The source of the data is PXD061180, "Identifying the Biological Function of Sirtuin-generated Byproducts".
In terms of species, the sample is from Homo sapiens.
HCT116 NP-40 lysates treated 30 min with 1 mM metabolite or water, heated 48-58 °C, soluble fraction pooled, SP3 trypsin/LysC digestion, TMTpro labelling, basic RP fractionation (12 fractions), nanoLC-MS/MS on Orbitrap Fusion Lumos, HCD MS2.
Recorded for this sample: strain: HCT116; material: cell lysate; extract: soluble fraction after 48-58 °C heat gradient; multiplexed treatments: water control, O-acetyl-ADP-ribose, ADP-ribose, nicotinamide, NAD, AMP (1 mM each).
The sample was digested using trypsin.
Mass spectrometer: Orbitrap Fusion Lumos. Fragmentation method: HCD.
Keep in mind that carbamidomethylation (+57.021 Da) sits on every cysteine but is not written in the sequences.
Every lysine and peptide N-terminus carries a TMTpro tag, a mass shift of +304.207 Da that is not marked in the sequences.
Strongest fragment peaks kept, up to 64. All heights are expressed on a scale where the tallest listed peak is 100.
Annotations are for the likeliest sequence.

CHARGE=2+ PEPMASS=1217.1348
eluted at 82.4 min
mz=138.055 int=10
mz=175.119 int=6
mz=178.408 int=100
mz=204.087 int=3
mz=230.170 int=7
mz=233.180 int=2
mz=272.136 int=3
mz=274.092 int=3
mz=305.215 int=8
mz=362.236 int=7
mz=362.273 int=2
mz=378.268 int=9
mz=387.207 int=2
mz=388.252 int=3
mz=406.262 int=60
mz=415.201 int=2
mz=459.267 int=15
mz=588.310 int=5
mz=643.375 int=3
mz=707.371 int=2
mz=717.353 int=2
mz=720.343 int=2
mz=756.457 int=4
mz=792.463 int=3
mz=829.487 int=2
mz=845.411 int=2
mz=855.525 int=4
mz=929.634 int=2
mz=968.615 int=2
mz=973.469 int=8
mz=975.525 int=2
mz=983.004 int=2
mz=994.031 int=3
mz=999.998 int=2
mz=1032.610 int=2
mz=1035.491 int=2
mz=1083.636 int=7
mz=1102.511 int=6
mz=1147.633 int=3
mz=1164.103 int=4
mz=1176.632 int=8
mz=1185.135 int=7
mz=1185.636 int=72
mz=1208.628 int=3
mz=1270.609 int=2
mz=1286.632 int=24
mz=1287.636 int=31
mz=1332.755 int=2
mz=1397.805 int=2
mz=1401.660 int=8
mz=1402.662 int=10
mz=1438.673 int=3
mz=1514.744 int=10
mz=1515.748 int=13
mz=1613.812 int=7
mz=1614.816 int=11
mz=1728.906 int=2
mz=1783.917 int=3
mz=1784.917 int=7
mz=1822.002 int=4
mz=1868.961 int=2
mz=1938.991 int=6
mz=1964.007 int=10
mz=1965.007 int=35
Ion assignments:
175.119 y(1)
459.267 y(4)
588.310 y(5)
717.353 y(6)
845.411 y(7)
973.469 y(8)
1102.511 y(9)
1286.632 y(11)
1401.660 y(12)
1514.744 y(13)
1613.812 y(14)
1783.917 y(16)
406.262 b(1)
707.371 b(4)
1032.610 b(7)
1147.633 b(8)
272.136 y(2)-NH3
1964.007 y(18)-CH4SO
643.375 b(4)-CH4SO
756.457 b(5)-CH4SO
855.525 b(6)-CH4SO
968.615 b(7)-CH4SO
1083.636 b(8)-CH4SO
378.268 a(1)
1185.135 parent-CH4SO++
1208.628 parent-NH3++
415.201 int(PM(ox)GI)
305.215 tag ion
1287.636 y(11) isotope
1402.662 y(12) isotope
1515.748 y(13) isotope
1614.816 y(14) isotope
Ranked matches:
#1 TPM(ox)GIVLDALEQQEEGINR (firm)
Share of listed intensity explained: 48%
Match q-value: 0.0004
Source protein: PRA1 family protein 3 (ARL6IP5, O75915)
Position in protein: 160-178
Species: Homo sapiens
Neutral mass: 2432.255 Da